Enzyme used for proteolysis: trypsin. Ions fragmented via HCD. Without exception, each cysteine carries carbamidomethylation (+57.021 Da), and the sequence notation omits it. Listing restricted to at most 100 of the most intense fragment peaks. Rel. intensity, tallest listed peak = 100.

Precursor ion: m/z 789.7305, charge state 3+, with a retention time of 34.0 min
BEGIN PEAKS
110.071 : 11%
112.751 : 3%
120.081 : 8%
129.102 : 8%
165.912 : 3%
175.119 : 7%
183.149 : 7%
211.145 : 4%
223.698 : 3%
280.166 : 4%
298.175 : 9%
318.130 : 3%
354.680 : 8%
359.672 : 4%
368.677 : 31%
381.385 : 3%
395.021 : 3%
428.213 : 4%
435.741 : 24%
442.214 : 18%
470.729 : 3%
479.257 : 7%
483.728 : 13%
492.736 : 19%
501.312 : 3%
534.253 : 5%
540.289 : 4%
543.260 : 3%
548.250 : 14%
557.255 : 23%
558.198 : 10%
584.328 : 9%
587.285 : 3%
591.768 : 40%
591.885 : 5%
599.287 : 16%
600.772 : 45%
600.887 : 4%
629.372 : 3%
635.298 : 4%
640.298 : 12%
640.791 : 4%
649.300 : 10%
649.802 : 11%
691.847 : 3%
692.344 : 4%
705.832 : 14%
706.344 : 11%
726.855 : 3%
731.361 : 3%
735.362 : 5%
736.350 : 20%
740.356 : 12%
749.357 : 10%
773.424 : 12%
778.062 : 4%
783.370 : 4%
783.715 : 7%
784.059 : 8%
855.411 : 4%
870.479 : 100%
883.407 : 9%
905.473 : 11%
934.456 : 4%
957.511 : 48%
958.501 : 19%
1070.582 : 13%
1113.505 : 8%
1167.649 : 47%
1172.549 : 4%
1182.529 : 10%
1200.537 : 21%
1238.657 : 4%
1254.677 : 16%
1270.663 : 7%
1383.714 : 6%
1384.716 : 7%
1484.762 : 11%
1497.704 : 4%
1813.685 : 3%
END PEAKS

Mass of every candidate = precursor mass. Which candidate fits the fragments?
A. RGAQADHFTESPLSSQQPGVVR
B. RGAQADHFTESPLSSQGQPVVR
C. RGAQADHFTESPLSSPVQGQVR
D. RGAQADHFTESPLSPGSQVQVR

Option D, RGAQADHFTESPLSPGSQVQVR.

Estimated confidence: 99%
Fragment assignments:
- imm H, 110.07
- imm F, 120.08
- y1, 175.12
- internal PL-CO, 183.15
- internal PL, 211.15
- internal SPL-H2O, 280.17
- internal SPL, 298.18
- internal TES, 318.13
- b7-H2O 2+, 359.67
- b7 2+, 368.68
- y8 2+, 435.74
- b8 2+, 442.21
- y9 2+, 479.26
- b9-H2O 2+, 483.73
- b9 2+, 492.74
- y4, 501.31
- b10-H2O 2+, 548.25
- b10 2+, 557.26
- y11 2+, 584.33
- b11-H2O 2+, 591.77
- b6, 599.29
- b11 2+, 600.77
- y5, 629.37
- b12-H2O 2+, 640.30
- b12-NH3 2+, 640.79
- b12 2+, 649.30
- b12 2+ isotope, 649.80
- b13 2+, 705.83
- b7, 736.35
- b14-H2O 2+, 740.36
- b14 2+, 749.36
- y7, 773.42
- parent-H2O 3+, 783.72
- parent-NH3 3+, 784.06
- y8, 870.48
- b8, 883.41
- y9, 957.51
- y10, 1070.58
- b10, 1113.51
- y11, 1167.65
- a11, 1172.55
- b11-H2O, 1182.53
- b11, 1200.54
- y12, 1254.68
- y13, 1383.71
- y13 isotope, 1384.72
- y14, 1484.76
- b14, 1497.70